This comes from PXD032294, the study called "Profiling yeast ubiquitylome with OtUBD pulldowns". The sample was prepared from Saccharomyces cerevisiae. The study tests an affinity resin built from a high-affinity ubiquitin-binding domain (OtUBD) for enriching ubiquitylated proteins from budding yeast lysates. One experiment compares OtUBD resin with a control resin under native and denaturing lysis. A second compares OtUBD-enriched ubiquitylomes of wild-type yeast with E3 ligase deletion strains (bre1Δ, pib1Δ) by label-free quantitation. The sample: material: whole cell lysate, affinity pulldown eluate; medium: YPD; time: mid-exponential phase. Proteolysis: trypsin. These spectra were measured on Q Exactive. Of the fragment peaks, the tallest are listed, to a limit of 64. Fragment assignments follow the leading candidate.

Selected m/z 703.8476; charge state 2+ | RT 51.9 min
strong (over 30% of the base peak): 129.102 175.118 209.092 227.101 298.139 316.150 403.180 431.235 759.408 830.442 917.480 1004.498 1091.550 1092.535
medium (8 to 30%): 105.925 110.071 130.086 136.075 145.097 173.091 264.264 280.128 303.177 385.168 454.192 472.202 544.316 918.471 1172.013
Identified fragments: int TA-CO = 145.10, int TA = 173.09, y1 = 175.12, b2-H2O = 227.10, b3-H2O = 298.14, y2 = 303.18, b3 = 316.15, b4-H2O = 385.17, b4 = 403.18, y3 = 431.24, b5-H2O = 472.20, y4 = 544.32, y6 = 759.41, y7 = 830.44, y8 = 917.48, y9 = 1004.50, y10 = 1091.55
Best match: (ac)-TTASSSASQLQQR - 0.99
Chemical formula: C55H95N19O24; Monoisotopic mass: 1405.6797 Da; Error: +0.6 ppm; Intensity explained: 75%; Cleavages seen: 9 of 12; Source protein: Serine/threonine-protein kinase TDA1 (TDA1, Q03533); Residues: 2-14; Measured neutral mass: 1405.681 Da; Order not fixed by the main ion series: T1-A3, S8-Q9